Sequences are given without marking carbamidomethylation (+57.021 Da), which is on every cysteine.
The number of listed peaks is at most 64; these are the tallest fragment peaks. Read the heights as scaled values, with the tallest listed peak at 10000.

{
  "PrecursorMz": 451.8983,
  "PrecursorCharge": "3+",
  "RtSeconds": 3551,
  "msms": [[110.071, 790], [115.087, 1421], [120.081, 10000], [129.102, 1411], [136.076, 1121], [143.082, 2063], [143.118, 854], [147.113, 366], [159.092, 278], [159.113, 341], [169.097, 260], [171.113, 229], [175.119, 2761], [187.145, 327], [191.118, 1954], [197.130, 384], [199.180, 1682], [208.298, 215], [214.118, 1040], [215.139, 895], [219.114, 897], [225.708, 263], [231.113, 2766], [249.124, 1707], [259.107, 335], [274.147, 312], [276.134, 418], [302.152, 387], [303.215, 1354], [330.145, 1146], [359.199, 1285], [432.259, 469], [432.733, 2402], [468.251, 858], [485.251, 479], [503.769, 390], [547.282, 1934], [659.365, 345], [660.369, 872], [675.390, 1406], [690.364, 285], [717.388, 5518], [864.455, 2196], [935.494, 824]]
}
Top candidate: EFAAAFGIDEKR (0.99)
Modified residues: none
Cleavages seen: 9 of 11
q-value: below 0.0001
Neutral mass: 1352.673 Da
Residues the ladder does not order: E1-A3
Ions assigned:
m/z 175.119: y1+
m/z 303.215: y2+
m/z 432.259: y3+
m/z 547.282: y4+
m/z 274.147: y4++
m/z 660.369: y5+
m/z 717.388: y6+
m/z 359.199: y6++
m/z 864.455: y7+
m/z 432.733: y7++
m/z 935.494: y8+
m/z 468.251: y8++
m/z 503.769: y9++
m/z 259.107: b2-H2O+
m/z 330.145: b3-H2O+
m/z 249.124: a2+
m/z 115.087: AA-CO internal
m/z 143.082: AA internal
m/z 143.118: GI-CO internal
m/z 171.113: GI internal
m/z 191.118: FA-CO internal
m/z 214.118: AAA internal
m/z 219.114: FA internal
m/z 276.134: AFG internal
m/z 120.081: immonium F

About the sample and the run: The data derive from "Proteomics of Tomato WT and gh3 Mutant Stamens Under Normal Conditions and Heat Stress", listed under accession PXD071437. organism=Solanum lycopersicum. Proteomes of tomato Micro-Tom wild type and gh3 mutant stamens are compared. Stamens from 10 mm buds were sampled under normal conditions and after 5 days of heat stress. The design tests genotype and heat effects. Recorded for this sample: strain: Micro-Tom; material: stamens from 10 mm floral buds. The digest was prepared with trypsin. Measured on Q Exactive.